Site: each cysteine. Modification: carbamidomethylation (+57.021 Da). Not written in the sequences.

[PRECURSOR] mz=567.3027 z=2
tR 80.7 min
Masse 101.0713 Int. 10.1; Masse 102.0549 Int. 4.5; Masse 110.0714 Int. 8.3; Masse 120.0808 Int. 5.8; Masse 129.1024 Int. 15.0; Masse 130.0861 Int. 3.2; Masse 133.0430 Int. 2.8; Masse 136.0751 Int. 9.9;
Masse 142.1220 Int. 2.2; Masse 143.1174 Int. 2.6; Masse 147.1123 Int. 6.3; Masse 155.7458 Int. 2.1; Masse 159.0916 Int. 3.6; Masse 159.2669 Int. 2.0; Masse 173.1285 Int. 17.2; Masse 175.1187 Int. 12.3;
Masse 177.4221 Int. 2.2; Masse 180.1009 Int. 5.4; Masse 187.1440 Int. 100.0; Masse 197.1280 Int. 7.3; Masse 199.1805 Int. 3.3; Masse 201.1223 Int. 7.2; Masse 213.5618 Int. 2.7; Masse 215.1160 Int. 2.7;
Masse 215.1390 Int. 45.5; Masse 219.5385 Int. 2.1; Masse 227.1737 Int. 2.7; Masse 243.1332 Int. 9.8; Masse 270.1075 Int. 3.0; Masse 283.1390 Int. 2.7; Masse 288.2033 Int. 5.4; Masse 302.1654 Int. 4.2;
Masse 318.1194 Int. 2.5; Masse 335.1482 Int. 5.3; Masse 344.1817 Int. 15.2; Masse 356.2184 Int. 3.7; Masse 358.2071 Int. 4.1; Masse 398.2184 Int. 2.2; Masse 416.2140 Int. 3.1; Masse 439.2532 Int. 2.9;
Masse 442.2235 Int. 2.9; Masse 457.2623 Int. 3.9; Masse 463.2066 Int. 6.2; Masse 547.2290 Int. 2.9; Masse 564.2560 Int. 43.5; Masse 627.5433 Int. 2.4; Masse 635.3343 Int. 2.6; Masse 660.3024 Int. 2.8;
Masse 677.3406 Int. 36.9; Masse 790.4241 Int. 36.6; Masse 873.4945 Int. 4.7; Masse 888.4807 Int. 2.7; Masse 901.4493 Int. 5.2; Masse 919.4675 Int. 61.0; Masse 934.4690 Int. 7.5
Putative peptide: TLELLTQCR [0.99]
Theoretical neutral mass: 1132.5910 Da; Matched intensity: 74%; From protein: Mitochondrial inner membrane m-AAA protease component AFG3L1 (Afg3l1, Q920A7); Residues: 704-712; Observed mass: 1132.591 Da; Order not shown by the fragments: T1-L2
Annotated peaks: 101.07 -> Q immonium | 102.05 -> E immonium | 133.04 -> C(cam) immonium | 175.12 -> y1 | 187.14 -> a2 | 197.13 -> b2-H2O | 199.18 -> internal LL-CO | 215.14 -> b2 | 227.17 -> internal LL | 243.13 -> internal LE | 318.12 -> y2-NH3 | 335.15 -> y2 | 344.18 -> b3 | 356.22 -> internal LEL | 439.25 -> b4-H2O | 457.26 -> b4 | 463.21 -> y3 | 547.23 -> y4-NH3 | 564.26 -> y4 | 677.34 -> y5 | 790.42 -> y6 | 901.45 -> y7-H2O | 919.47 -> y7

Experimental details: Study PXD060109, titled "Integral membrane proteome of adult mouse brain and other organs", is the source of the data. The specimen is from Mus musculus. Recorded for this sample: genotype: wild type; material: kidney; extract: integral membrane fraction (carbonate-extracted); time: adult. Digest: trypsin.